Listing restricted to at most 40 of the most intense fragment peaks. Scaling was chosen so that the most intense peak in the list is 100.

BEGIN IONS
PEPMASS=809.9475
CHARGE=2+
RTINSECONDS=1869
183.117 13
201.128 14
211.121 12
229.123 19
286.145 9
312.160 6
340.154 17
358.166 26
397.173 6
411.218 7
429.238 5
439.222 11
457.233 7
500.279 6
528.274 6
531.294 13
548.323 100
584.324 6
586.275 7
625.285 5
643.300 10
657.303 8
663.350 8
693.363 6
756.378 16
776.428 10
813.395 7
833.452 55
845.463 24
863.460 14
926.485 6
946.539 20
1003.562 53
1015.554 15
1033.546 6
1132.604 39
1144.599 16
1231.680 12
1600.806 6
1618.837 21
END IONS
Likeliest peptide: LYLPVGITM[Oxidation]QLAQR (prob. 0.60)
Assigned peaks:
y2-NH3: 286.145
y12-NH3^2: 663.350
y7-H2O: 845.463
y7: 863.460
y9-H2O: 1015.554
y9: 1033.546
b10: 1132.604

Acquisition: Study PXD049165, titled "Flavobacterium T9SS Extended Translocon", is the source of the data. Sample: Flavobacterium johnsoniae UW101. Experimental condition: strain: UW101. The proteins had been digested by trypsin. The peptides were measured on TripleTOF 5600.